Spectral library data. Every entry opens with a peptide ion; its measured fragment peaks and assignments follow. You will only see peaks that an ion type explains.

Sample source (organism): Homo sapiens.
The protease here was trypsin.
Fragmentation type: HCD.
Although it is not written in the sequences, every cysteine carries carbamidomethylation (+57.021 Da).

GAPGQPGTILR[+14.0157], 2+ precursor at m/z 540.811
- 84.0448|6 <Imm-Q-NH3>
- 86.0969|2 <Imm-L/I>
- 101.0712|20 <a2>
- 127.0867|2 <int PG-CO>
- 129.0653|4 <b2>
- 155.0812|8 <int PG>
- 172.1081|8 <y1-NH3>
- 189.1346|6 <y1>
- 226.1184|2 <b3>
- 255.1450|10 <a4>
- 283.1399|57 <b4>
- 302.2192|3 <y2>
- 335.7155|3 <y6++>
- 340.1617|1 <int GQPG>
- 383.2040|4 <a5>
- 390.7391|7 <y7-H2O++>
- 394.1706|5 <b5-NH3>
- 411.1957|5 <b5>
- 415.3024|3 <y3>
- 468.2693|8 <y9-NH3++>
- 476.7819|36 <y9++>
- 573.3771|6 <y5>
- 670.4237|100 <y6>
- 798.4792|6 <y7>
- 838.4772|4 <y8-NH3>
- 855.5034|14 <y8>
- 952.5521|3 <y9>
Estimated confidence: confident, 99%

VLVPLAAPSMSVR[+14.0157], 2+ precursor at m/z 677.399
- 169.1319|2 <int VP-CO>
- 183.1494|37 <int PL-CO>
- 185.1649|31 <a2>
- 189.1345|5 <y1>
- 197.1274|3 <int VP>
- 211.1442|27 <int PL>
- 213.1600|78 <b2>
- 282.1807|32 <int PLA>
- 310.2119|3 <int LVP>
- 312.2264|6 <b3>
- 345.6851|2 <y6++>
- 353.2182|26 <int PLAA>
- 381.2469|2 <int VPLA>
- 489.2444|3 <y4-NH3>
- 521.7890|42 <y10++>
- 571.3199|3 <y11++>
- 593.3052|2 <y5>
- 690.3597|83 <y6>
- 761.3976|30 <y7>
- 832.4333|67 <y8>
- 945.5192|15 <y9>
- 1042.5710|100 <y10>
- 1141.6367|2 <y11>
Estimated confidence: confident, 99%

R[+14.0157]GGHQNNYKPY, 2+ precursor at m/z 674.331
- 101.0710|1 <Imm-Q>
- 136.0755|6 <Imm-Y>
- 182.0818|2 <y1>
- 226.1543|2 <int KP>
- 229.0932|2 <int NN>
- 250.1185|2 <int NY-CO>
- 275.6461|3 <b5++>
- 278.1141|1 <int NY>
- 279.1337|100 <y2>
- 285.1669|1 <b3>
- 292.1654|8 <int YK>
- 332.6672|9 <b6++>
- 357.1519|1 <int QNN>
- 380.6821|1 <b7-H2O++>
- 381.1748|7 <b7-NH3++>
- 389.6883|57 <b7++>
- 392.1550|2 <int NNY>
- 394.2308|2 <a4>
- 407.2282|9 <y3>
- 422.2254|11 <b4>
- 462.2150|2 <b8-H2O++>
- 462.7076|7 <b8-NH3++>
- 471.2197|36 <b8++>
- 522.2896|2 <a5>
- 526.2635|2 <b9-H2O++>
- 526.7542|23 <b9-NH3++>
- 535.2671|29 <b9++>
- 550.2841|7 <b5>
- 575.2816|2 <b10-NH3++>
- 583.7932|16 <b10++>
- 636.3277|1 <a6>
- 664.3259|8 <b6>
- 665.8196|6 <parent-NH3++>
- 750.3740|3 <a7>
- 761.3442|3 <b7-NH3>
- 778.3690|15 <b7>
- 913.4372|17 <a8>
- 924.4109|3 <b8-NH3>
- 941.4323|27 <b8>
- 1052.5009|11 <b9-NH3>
- 1069.5266|62 <b9>
Estimated confidence: confident, 99%